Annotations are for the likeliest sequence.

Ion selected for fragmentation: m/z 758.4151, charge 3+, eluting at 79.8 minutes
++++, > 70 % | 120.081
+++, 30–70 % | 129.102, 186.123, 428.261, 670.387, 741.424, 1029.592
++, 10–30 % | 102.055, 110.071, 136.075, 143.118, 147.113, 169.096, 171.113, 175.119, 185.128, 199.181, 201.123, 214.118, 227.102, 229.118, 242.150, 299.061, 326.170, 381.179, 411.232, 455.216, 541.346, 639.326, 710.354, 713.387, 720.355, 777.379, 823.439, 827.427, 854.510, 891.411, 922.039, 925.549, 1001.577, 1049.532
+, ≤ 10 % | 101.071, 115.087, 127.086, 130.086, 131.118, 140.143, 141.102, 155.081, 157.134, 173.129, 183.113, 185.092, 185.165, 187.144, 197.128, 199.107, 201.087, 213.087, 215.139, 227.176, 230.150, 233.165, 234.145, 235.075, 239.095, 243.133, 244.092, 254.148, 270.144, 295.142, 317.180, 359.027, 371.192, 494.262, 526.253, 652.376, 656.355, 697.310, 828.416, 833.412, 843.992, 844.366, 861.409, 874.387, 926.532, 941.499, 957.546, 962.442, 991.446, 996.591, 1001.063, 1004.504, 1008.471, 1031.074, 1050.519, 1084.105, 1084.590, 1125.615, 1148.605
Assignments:
mz,ion
175.119,y1 +R
428.261,y4 +PGV
541.346,y5 +I
670.387,y6 +E
741.424,y7 +A
854.510,y8 +L
925.549,y9 +A
996.591,y10 +A
230.150,b2 +TK
710.354,b6
823.439,b7 +L
1049.532,b9 +PE
1148.605,b10 +V
639.326,b11++ +E
411.232,y4-NH3
652.376,y6-H2O
254.148,internal PGV
326.170,internal PEV
371.192,internal VEAA
455.216,internal PEVE
526.253,internal PEVEA
102.055,Imm-E
120.081,Imm-F
Ranking:
* TKFSM(+15.99)VLPEVEAALAEIPGVR, probability 0.99
Modifications: oxidation on M5; Formula: C102H169N25O31S; Explained intensity: 40%; Backbone bonds with an ion: 13 of 20; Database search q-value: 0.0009; Protein match: Isochorismatase domain-containing protein 1 (ISOC1, A0A5G2QNV7); Residues: 216-236; Species: Sus scrofa; Measured neutral mass: 2272.223 Da; Order not shown by the fragments: T1-K2, F3-V6, P8-E9, P18-V20
Probably mixed in: AVANETGAFFFLINGPEIM(+15.99)SK (3+), giving y1 147.113, b2 171.113, y2 234.145, b3 242.150, y3 381.179, y4 494.262, y6 720.355, y7 777.379, b9 861.409, y9 1004.504

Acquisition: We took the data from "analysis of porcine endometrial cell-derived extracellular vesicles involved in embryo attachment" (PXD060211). The origin of the sample is Sus scrofa domesticus. Proteins were subjected to digestion with trypsin. Note that the instrument was Q Exactive.